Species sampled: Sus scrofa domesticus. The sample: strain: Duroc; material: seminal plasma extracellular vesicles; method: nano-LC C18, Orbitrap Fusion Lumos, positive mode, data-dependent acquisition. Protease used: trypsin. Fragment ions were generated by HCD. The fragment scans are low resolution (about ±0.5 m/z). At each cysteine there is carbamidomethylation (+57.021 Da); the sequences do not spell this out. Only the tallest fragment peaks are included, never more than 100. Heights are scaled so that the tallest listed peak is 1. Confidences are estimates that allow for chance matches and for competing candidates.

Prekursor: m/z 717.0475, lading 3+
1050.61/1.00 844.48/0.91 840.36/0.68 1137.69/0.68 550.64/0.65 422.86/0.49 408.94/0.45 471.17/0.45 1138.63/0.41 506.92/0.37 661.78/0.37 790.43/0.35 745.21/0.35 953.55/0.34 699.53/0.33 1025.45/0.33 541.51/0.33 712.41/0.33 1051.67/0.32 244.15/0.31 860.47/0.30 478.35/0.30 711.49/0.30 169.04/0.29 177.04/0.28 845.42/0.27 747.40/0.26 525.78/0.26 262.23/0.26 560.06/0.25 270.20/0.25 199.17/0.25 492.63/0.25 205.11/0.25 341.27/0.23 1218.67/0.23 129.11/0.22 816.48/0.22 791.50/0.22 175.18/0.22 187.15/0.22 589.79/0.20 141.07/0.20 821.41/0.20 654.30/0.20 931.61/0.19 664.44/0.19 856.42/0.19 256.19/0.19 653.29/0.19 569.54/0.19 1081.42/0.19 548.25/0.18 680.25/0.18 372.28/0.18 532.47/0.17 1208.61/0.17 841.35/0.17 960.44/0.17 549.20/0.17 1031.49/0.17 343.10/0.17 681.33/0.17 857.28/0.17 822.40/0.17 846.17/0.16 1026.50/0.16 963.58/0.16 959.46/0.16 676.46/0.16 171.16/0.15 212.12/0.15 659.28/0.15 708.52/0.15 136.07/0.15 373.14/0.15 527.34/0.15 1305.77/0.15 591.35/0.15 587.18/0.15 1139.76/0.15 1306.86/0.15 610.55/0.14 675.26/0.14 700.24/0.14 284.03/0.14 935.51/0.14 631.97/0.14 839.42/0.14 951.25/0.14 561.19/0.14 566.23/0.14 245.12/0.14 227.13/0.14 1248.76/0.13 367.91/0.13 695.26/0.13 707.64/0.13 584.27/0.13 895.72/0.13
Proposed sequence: YKRDSGHPASPYEIIFLR (confident)
Modified residues: none
Elemental formula: C99H149N27O27
Calculated monoisotopic mass: 2148.1116 Da
Mass error: +4.2 ppm
Cleavages seen: 10 of 17
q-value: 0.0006
Order taken from the database: Y1-H7, I15-F16
Fragment annotation: imm Y at 136.07, y1 at 175.18, y2-18 at 270.20, b7^2 at 422.86, b8^2 at 471.17, b9^2 at 506.92, b10-18^2 at 541.51, y4 at 548.25, b10^2 at 550.64, y9^2 at 569.54, b13^2 at 745.21, y6 at 790.43, y6+i at 791.50, a7 at 816.48, b7 at 844.48, b7+i at 845.42, b16^2 at 931.61, y7 at 953.55, y8 at 1050.61, y8+i at 1051.67, y9 at 1137.69, y9+i at 1138.63, y10 at 1208.61, y11 at 1305.77, y11+i at 1306.86